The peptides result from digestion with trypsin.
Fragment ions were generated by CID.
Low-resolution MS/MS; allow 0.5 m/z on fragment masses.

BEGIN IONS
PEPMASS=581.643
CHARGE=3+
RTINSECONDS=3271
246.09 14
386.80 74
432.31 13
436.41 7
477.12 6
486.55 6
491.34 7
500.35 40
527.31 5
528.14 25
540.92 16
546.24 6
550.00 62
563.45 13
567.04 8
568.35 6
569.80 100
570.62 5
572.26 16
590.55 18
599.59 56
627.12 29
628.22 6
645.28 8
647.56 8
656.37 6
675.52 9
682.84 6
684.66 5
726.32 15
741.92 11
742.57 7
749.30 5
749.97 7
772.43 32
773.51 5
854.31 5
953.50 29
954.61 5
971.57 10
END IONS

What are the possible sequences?
- EMDGLVVKVPSGVADAR - near certain

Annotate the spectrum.
246.09 y2, 386.80 y8²⁺, 432.31 y4, 436.41 y9²⁺, 486.55 b9²⁺, 491.34 y10-H2O²⁺, 500.35 y10²⁺, 528.14 b5-H2O, 540.92 y11-H2O²⁺, 546.24 b5, 550.00 y11²⁺, 569.80 b11-H2O²⁺ or b11-NH3²⁺, 590.55 y12-H2O²⁺, 599.59 y12²⁺, 645.28 b6, 675.52 y7, 684.66 y14²⁺, 726.32 b7-H2O, 741.92 y15²⁺, 749.30 b15²⁺, 772.43 y8, 773.51 y8+i, 953.50 b9-H2O, 954.61 b9-H2O+i, 971.57 b9

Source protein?
Uncharacterized protein (A0A8W8J810), residues 617 to 633; the same sequence is also encoded elsewhere (other genes: 2).